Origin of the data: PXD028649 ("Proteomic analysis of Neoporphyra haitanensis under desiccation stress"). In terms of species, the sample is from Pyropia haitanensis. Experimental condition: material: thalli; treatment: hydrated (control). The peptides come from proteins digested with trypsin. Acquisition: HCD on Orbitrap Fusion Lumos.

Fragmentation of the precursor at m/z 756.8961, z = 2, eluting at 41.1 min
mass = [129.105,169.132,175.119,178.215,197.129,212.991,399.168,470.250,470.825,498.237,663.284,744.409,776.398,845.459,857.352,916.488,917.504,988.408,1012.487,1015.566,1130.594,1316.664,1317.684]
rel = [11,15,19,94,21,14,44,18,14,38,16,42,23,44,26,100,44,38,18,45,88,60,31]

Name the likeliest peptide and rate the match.
VPWDVATGEQALAR, 99%

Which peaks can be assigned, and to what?
y(1) at 175.12; y(7) at 744.41; y(8) at 845.46; y(9) at 916.49; y(10) at 1015.57; y(11) at 1130.59; y(12) at 1316.66; b(2) at 197.13; b(4) at 498.24; a(2) at 169.13; int(PWD) at 399.17

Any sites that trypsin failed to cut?
Zero missed sites.

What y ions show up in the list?
y1, y7, y8, y9, y10, y11 and y12.